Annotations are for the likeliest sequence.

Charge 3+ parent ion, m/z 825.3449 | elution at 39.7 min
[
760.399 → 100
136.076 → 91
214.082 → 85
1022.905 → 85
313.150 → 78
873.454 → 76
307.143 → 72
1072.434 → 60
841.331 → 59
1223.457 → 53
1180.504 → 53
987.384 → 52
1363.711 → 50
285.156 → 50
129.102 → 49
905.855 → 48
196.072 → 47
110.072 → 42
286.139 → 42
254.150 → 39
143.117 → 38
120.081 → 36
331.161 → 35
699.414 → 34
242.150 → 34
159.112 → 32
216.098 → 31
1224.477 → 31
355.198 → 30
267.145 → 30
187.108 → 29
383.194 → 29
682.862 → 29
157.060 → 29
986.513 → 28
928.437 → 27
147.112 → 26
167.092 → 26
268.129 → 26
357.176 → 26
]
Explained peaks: 147.112 = y1, 307.143 = y2, 1223.457 = y8, 841.331 = y12²⁺, 905.855 = y13²⁺, 987.384 = y14²⁺, 1022.905 = y15²⁺, 1072.434 = y16²⁺, 331.161 = b4, 129.102 = y1-H2O, 214.082 = b3-H2O, 313.150 = b4-H2O, 159.112 = int. SV-CO, 187.108 = int. SV, 216.098 = int. QS, 110.072 = imm(H), 120.081 = imm(F), 136.076 = imm(Y)
Possible peptides:
1) GSSVVAYEGQSWHDYC[Carbamidomethyl]FH[Carbamidomethyl]C[Carbamidomethyl]K: 0.20
2) GSSVVAYEGQSWH[Carbamidomethyl]DYC[Carbamidomethyl]FHC[Carbamidomethyl]K: 0.15
3) GSSVVAYEGQSWHD[Carbamidomethyl]YC[Carbamidomethyl]FHC[Carbamidomethyl]K: 0.05
The peaks do not settle the modification site.
Observed mass: 2473.013 Da

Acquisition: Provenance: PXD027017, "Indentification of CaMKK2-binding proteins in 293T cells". The biological material was derived from Homo sapiens. Recorded for this sample: strain: HEK293T; material: cells; genotype: Flag empty vector; treatment: pull-down control (Flag empty vector); extract: anti-Flag immunoprecipitate. Proteins were digested with trypsin. Peptides were fragmented with HCD and the spectra were recorded on Q Exactive.